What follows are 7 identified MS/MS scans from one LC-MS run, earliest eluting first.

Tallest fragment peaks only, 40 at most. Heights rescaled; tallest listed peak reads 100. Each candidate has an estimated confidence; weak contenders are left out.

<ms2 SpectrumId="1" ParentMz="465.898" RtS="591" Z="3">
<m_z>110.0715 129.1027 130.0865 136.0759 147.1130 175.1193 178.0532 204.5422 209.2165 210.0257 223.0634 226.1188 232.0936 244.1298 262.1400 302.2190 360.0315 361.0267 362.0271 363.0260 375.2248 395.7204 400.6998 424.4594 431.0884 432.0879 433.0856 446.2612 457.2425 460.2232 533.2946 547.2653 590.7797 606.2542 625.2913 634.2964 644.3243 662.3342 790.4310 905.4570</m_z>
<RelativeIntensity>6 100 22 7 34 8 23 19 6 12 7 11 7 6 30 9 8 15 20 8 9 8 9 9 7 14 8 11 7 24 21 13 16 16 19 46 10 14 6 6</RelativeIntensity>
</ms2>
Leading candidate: KSSGMDKESALDK
Match probability: 99%
Neutral mass: 1394.672 Da
Annotated peaks:
  129.1027 y1-H2O
  634.2964 y12++
  147.1130 y1
  262.1400 y2
  460.2232 precursor-NH3+++
  130.0865 y1-NH3
  533.2946 y5
  625.2913 b12++
  606.2542 b6
  590.7797 y11++
  662.3342 y6
  547.2653 y10++
  446.2612 y4
  644.3243 y6-H2O
  375.2248 y3
  395.7204 y7++
  232.0936 int SSG
  244.1298 y2-H2O
  905.4570 y8
  790.4310 y7

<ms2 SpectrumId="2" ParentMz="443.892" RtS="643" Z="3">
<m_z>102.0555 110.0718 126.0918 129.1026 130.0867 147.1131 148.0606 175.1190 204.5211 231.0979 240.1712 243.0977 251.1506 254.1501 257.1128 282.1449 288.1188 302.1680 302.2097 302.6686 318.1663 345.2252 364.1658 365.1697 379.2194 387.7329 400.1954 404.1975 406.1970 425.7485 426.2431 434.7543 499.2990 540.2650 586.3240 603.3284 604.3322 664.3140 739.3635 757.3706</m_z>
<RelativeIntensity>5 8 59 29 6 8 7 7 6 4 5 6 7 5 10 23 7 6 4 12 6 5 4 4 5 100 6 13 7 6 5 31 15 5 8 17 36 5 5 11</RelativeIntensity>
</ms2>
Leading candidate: IHTGEKPYPC[Carbamidomethyl]K
Match probability: 90%
Neutral mass: 1328.654 Da
Annotated peaks:
  129.1026 y1-H2O
  404.1975 y3
  110.0718 imm(H)
  147.1131 y1
  251.1506 b2
  406.1970 y10+++
  130.0867 y1-NH3
  664.3140 y5
  540.2650 y9++
  102.0555 imm(E)

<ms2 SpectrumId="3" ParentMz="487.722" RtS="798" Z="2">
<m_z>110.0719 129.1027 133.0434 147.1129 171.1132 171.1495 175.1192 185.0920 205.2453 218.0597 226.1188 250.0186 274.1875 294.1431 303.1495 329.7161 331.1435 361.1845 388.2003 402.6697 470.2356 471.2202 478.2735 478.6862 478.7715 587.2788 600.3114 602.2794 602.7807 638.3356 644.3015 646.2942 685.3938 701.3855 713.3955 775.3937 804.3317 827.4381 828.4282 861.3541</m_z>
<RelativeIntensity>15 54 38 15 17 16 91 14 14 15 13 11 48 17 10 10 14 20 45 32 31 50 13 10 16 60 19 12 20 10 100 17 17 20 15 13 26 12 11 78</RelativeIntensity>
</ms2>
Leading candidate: LGC[Carbamidomethyl]GPEGER
Match probability: 99%
Neutral mass: 973.429 Da
Annotated peaks:
  644.3015 y6
  175.1192 y1
  861.3541 y8
  587.2788 y5
  133.0434 imm(C(cam))
  402.6697 y7++
  804.3317 y7
  361.1845 y3
  294.1431 y5++
  171.1132 b2
  218.0597 int GC[Carbamidomethyl]
  331.1435 b3
  303.1495 a3

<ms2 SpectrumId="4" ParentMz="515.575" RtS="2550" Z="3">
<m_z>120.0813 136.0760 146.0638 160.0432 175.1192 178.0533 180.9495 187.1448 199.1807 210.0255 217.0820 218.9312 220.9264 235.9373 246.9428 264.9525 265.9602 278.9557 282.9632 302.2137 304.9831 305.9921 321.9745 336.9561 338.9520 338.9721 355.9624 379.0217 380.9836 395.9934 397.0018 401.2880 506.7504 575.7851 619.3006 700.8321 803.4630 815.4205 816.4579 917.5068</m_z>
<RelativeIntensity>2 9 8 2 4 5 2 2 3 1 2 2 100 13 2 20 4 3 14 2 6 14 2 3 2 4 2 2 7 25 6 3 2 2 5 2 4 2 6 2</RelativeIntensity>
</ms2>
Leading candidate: SGYSLNFSEGDGRR
Match probability: 90%
Neutral mass: 1543.703 Da
Annotated peaks:
  136.0760 imm(Y)
  619.3006 y11++
  175.1192 y1
  575.7851 y10++
  700.8321 y12++
  120.0813 imm(F)

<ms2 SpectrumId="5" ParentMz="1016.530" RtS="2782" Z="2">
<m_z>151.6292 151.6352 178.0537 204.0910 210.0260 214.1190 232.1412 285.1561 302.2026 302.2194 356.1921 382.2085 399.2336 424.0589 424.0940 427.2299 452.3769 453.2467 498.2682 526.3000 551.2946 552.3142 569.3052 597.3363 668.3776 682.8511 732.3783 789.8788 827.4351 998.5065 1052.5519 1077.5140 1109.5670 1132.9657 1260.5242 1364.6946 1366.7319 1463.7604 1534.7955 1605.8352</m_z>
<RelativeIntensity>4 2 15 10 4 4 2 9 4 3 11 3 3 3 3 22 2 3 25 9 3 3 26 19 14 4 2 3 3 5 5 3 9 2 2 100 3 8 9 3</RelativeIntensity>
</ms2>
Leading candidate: AAAAAAAAVPSAGPAGPAPTSAAGR
Match probability: 90%
Neutral mass: 2031.045 Da
Annotated peaks:
  1364.6946 y16
  569.3052 b8
  498.2682 b7
  427.2299 b6
  668.3776 b9
  356.1921 b5
  1109.5670 y13
  1534.7955 y18
  285.1561 b4
  1463.7604 y17
  1052.5519 y12
  682.8511 y16++
  214.1190 b3
  1605.8352 y19
  827.4351 y9
  551.2946 b8-H2O
  399.2336 a6
  732.3783 y17++
  232.1412 y2

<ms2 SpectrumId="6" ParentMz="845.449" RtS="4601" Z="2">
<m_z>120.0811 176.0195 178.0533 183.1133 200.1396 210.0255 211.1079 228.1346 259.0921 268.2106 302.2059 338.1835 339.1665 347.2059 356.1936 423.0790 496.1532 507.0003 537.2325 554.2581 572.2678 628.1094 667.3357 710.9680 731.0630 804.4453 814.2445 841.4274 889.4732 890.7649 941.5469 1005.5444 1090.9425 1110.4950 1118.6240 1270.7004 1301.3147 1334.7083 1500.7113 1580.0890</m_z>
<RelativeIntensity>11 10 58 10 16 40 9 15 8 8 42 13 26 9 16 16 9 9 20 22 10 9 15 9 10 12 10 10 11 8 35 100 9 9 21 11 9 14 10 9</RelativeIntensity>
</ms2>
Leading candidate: QVQSEIPGSPIFLM[Oxidation]K
Match probability: 90%
Neutral mass: 1688.883 Da
Annotated peaks:
  1005.5444 y9
  941.5469 y9-CH4SO
  339.1665 b3-NH3
  554.2581 b5-H2O
  1118.6240 y10
  356.1936 b3
  200.1396 a2
  667.3357 b6-H2O
  228.1346 b2
  1334.7083 y12
  338.1835 b3-H2O
  1270.7004 y12-CH4SO
  120.0811 imm(F)
  572.2678 b5
  211.1079 b2-NH3

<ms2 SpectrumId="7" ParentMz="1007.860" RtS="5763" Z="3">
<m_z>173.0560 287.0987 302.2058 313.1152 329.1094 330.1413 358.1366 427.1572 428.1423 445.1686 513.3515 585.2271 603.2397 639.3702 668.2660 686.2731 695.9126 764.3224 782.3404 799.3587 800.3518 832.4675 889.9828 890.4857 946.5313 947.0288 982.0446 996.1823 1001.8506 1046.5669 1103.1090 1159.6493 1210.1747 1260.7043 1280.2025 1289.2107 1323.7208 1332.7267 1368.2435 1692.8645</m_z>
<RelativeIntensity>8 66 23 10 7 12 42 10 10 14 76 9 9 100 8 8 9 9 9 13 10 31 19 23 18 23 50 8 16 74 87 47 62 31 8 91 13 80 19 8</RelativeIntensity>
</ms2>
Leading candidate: DGNASGTTLLEALDC[Carbamidomethyl]ILPPTRPTDKPLR
Match probability: 99%
Neutral mass: 3020.558 Da
Annotated peaks:
  639.3702 y11++
  1289.2107 y23++
  1103.1090 y19++
  1332.7267 y24++
  513.3515 y4
  1046.5669 y18++
  287.0987 b3
  1210.1747 y21++
  982.0446 y17++
  1159.6493 y20++
  358.1366 b4
  832.4675 y14++
  1260.7043 y22++
  890.4857 y15++ 13C
  947.0288 y16++ 13C
  889.9828 y15++
  1368.2435 y25++
  946.5313 y16++
  1001.8506 precursor-H2O+++
  445.1686 b5
  1323.7208 y24-H2O++
  799.3587 b9-H2O
  330.1413 a4
  428.1423 b5-NH3
  427.1572 b5-H2O
  695.9126 y12++
  603.2397 b7
  585.2271 b7-H2O
  173.0560 b2
  1280.2025 y23-H2O++
  686.2731 b8-H2O

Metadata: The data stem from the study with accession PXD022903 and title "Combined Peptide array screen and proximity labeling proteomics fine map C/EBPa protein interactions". Biological source: Homo sapiens. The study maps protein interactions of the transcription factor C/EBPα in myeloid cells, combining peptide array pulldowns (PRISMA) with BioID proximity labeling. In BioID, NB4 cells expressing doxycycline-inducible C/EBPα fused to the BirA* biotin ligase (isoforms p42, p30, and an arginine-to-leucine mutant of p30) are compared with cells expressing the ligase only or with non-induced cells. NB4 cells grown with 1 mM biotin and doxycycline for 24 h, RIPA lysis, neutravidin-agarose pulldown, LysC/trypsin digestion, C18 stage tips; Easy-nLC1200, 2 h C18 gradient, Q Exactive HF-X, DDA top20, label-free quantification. The sample: strain: NB4; material: cells; extract: neutravidin pulldown of biotinylated proteins; method: BioID, label-free DDA, Q Exactive HF-X. Digestion: trypsin. The fragmentation method was HCD.